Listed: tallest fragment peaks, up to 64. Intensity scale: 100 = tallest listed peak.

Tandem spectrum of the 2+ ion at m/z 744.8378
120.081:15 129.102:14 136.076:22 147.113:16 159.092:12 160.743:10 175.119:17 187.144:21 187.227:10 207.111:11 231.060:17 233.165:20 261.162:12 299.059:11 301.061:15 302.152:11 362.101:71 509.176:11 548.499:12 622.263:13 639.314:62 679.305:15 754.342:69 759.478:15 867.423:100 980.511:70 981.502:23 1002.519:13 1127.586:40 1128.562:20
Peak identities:
y1	147.11
y6	639.31
y7	754.34
y8	867.42
y9	980.51
y10	1127.59
b2	231.06
b3	362.10
b4	509.18
b5	622.26
y1-H2O	129.10
internal FL-CO	233.17
internal FL	261.16
imm F	120.08
imm Y	136.08
Plausible peptides:
* N[Deamidated]DMFLLDSGGQYK 98%
Error: +0.5 ppm
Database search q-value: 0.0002
Source protein: Xaa-Pro aminopeptidase ApepP isoform X1 (LOC113508972, A0A7E5X445)
Order not fixed by the main ion series: N1-D2, S8-Y12

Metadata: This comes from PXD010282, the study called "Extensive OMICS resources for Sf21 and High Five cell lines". Species listed for the study: Spodoptera frugiperda and Trichoplusia ni. Sample details: strain: High Five; material: cells; extract: tryptic peptides, high pH reversed-phase prefractionated; method: MaxQuant Andromeda peak list, HCD FTMS. The digest was prepared with trypsin. Fragment m/z values are singly charged equivalents where a charge could be assigned, and as recorded otherwise.